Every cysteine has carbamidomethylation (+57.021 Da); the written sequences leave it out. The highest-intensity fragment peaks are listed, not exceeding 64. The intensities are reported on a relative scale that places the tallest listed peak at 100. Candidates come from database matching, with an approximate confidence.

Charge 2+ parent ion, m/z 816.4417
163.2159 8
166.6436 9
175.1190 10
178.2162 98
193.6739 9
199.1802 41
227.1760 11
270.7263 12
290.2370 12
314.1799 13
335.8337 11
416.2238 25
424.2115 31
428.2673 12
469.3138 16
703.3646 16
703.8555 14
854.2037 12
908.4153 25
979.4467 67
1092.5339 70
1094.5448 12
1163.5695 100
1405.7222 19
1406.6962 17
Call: ILK[+114.0429]ALADENEFVR
Conf.: 0.99
Mods: a diglycine remnant of ubiquitin on K3
Error: +0.6 ppm
Matched intensity: 56%
Bonds covered: 6 of 12
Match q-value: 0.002
Source protein: Stalled ribosome sensor GCN1 (GCN1, Q92616)
Protein's organism: Homo sapiens
Observed mass: 1630.869 Da
Peptide ends: one end was not made by the enzyme
Order not fixed by the main ion series: D7-V12
Peaks accounted for: 175.1190 y1+, 908.4153 y7+, 979.4467 y8+, 1092.5339 y9+, 1163.5695 y10+, 1405.7222 y11+, 703.3646 y11++, 227.1760 b2+, 469.3138 b3+, 199.1802 a2+

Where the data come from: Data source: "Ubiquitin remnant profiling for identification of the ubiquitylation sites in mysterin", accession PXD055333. Derived from Homo sapiens. Sample conditions: strain: HEK293T; material: cells; genotype: mysterin RING finger and RZ finger mutant (H4014N/H4509A) overexpression; extract: K-ε-GG ubiquitin remnant peptide enrichment. Proteolysis: trypsin. Precursors were fragmented using HCD; instrument: Orbitrap Fusion Lumos.